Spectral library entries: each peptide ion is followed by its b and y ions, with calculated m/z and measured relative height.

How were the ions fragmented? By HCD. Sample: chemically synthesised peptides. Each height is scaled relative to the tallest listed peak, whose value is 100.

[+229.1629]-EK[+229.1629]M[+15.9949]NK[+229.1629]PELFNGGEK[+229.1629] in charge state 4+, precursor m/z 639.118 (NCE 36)
619.361 = 100 y4,
733.404 = 45 y5,
376.276 = 36 y1,
520.972 = 27 b7+++,
562.340 = 27 y3,
880.473 = 27 y6,
558.667 = 18 b8+++,
607.690 = 18 b9+++,
505.318 = 14 y2,
645.704 = 14 b10+++,
993.557 = 14 y7,
1089.595 = 14 b13++,
1219.652 = 14 y9,
445.607 = 9 b5+++,
837.497 = 9 b8++,
358.739 = 5 b2++,
359.213 = 5 b1,
780.955 = 5 b7++,
788.959 = 5 y10++,
845.980 = 5 y11++

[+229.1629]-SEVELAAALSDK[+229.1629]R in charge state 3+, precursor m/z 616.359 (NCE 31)
266.692 = 100 y2++,
1315.694 = 20 b11,
674.356 = 16 b4,
587.361 = 13 y9++,
836.980 = 12 b12++,
175.119 = 11 y1,
701.417 = 11 y11++,
858.477 = 9 b6,
787.440 = 8 b5,
929.514 = 8 b7,
765.938 = 7 y12++,
1000.551 = 7 b8,
532.377 = 6 y2,
446.245 = 5 b2,
317.202 = 2 b1,
324.206 = 2 y3++,
424.264 = 2 y5++,
459.782 = 2 y6++,
495.301 = 2 y7++,
545.313 = 2 b3,
734.436 = 2 y4,
989.594 = 2 y7,
918.557 = 1 y6,
1113.635 = 1 b9

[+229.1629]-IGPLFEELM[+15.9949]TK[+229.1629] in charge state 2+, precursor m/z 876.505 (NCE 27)
343.254 = 100 b1,
400.276 = 45 b2,
376.276 = 28 y1,
477.323 = 23 y2,
1409.755 = 22 y10,
886.524 = 19 b6,
705.381 = 18 y10++,
610.413 = 17 b4,
757.481 = 14 b5,
737.443 = 13 y4,
866.485 = 13 y5,
1015.566 = 12 b7,
624.359 = 11 y3,
1128.650 = 8 b8,
1142.596 = 8 y7,
995.528 = 7 y6,
1352.733 = 7 y9,
676.870 = 6 y9++,
1275.686 = 3 b9,
497.328 = 2 b3

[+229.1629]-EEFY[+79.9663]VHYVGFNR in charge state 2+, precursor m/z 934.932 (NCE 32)
359.213 = 100 b1,
175.119 = 92 y1,
493.252 = 89 y4,
488.255 = 74 b2,
892.442 = 72 y7,
592.320 = 52 y5,
557.744 = 44 b6++,
977.422 = 43 b5,
755.383 = 40 y6,
878.353 = 29 b4,
1114.481 = 28 b6,
639.276 = 26 b7++,
991.511 = 24 y8,
635.324 = 23 b3,
1694.745 = 22 b11,
688.810 = 21 b8++,
1277.544 = 21 b7,
1381.609 = 19 y10,
289.162 = 18 y2,
847.876 = 16 b11++,
1376.613 = 16 b8,
1234.541 = 15 y9,
717.321 = 11 b9++

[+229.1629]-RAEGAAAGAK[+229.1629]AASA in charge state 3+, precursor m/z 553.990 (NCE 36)
706.922 = 100 b11++,
671.404 = 83 b10++,
293.679 = 41 b3++,
393.227 = 41 b6++,
357.708 = 28 b5++,
248.124 = 24 y3,
457.256 = 24 b8++,
875.515 = 24 y8,
747.456 = 21 y6,
742.441 = 17 b12++,
322.190 = 14 b4++,
509.298 = 14 y10++,
714.410 = 14 b5,
785.447 = 10 b6,
785.957 = 10 b13++,
193.639 = 7 b1++,
229.158 = 7 b2++,
319.161 = 7 y4,
586.351 = 7 b3,
913.505 = 7 b8,
946.552 = 7 y9,
1074.610 = 7 y11,
177.087 = 3 y2,
386.271 = 3 b1

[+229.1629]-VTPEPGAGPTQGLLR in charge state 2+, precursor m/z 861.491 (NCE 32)
430.286 = 100 b2,
1292.696 = 87 y13,
329.239 = 81 b1,
1066.600 = 77 y11,
656.382 = 61 b4,
1393.743 = 43 y14,
175.119 = 22 y1,
533.804 = 17 y11++,
881.493 = 14 b7,
841.489 = 12 y8,
697.375 = 11 y14++,
938.514 = 9 b8,
1547.863 = 7 b14,
784.468 = 6 y7,
458.309 = 5 y4,
969.548 = 5 y10,
1195.643 = 5 y12,
810.456 = 4 b6,
912.526 = 4 y9,
1136.615 = 4 b10,
1434.779 = 4 b13,
586.367 = 3 y5,
646.852 = 3 y13++,
1264.673 = 3 b11,
288.203 = 2 y2,
401.287 = 2 y3,
1321.695 = 2 b12,
527.339 = 1 b3,
753.434 = 1 b5

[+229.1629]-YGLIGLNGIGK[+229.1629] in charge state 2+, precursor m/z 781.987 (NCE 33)
563.339 = 100 b3,
433.297 = 86 y2,
887.551 = 67 y7,
676.423 = 66 b4,
393.234 = 58 b1,
450.255 = 42 b2,
717.446 = 40 y5,
603.403 = 37 y4,
733.445 = 31 b5,
376.276 = 30 y1,
1000.635 = 26 y8,
1170.741 = 23 y10,
846.529 = 20 b6,
960.572 = 15 b7,
1130.677 = 14 b9,
830.530 = 13 y6,
546.381 = 12 y3,
1017.593 = 10 b8,
1113.719 = 6 y9,
1187.699 = 5 b10,
500.821 = 1 y8++

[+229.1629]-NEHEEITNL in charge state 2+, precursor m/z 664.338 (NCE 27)
434.704 = 100 b5++,
491.246 = 94 b6++,
598.791 = 79 b8++,
541.769 = 64 b7++,
981.484 = 37 b6,
347.193 = 28 y3,
868.400 = 28 b5,
246.145 = 20 y2,
610.315 = 15 b3,
739.357 = 13 b4,
1082.532 = 12 b7,
370.182 = 9 b4++,
460.277 = 5 y4,
473.256 = 5 b2,
589.319 = 1 y5

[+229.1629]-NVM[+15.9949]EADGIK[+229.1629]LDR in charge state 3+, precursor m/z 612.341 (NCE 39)
465.800 = 100 y6++,
175.119 = 45 y1,
344.213 = 18 b1,
443.282 = 16 b2,
558.832 = 12 y8++,
403.230 = 3 y3,
590.317 = 3 b3,
623.354 = 3 y9++,
719.360 = 3 b4,
830.953 = 3 b11++,
905.424 = 3 b6,
290.146 = 2 y2,
523.314 = 2 y7++,
930.593 = 2 y6,
380.748 = 1 y4++,
716.897 = 1 b9++,
760.488 = 1 y4

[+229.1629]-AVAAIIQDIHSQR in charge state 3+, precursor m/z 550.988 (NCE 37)
542.350 = 100 b4,
655.434 = 73 b5,
883.438 = 35 y7,
471.313 = 29 b3,
527.268 = 28 y4,
755.379 = 28 y6,
640.353 = 26 y5,
390.210 = 20 y3,
264.138 = 13 y4++,
768.518 = 13 b6,
996.522 = 12 y8,
400.276 = 9 b2,
1011.604 = 9 b8,
175.119 = 7 y1,
320.680 = 5 y5++,
301.207 = 4 b1,
303.178 = 3 y2,
378.193 = 2 y6++,
442.223 = 2 y7++,
498.765 = 2 y8++,
896.577 = 1 b7,
1109.606 = 1 y9,
1124.688 = 1 b9

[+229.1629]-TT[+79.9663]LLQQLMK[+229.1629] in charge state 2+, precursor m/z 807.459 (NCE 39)
376.276 = 100 y1,
507.316 = 56 y2,
876.517 = 52 y5,
1102.686 = 51 y7,
989.602 = 50 y6,
748.459 = 45 y4,
620.400 = 42 y3,
331.218 = 26 b1,
512.232 = 15 b2,
738.400 = 11 b4

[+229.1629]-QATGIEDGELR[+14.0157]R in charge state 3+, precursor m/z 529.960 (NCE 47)
175.119 = 100 y1,
587.335 = 81 b4,
322.696 = 79 y5++,
358.229 = 69 b1,
530.314 = 46 b3,
429.266 = 43 b2,
229.664 = 31 y3++,
700.419 = 13 b5,
380.209 = 9 y6++,
644.384 = 9 y5,
829.462 = 6 b6,
458.320 = 5 y3,
707.380 = 4 b11++,
944.489 = 4 b7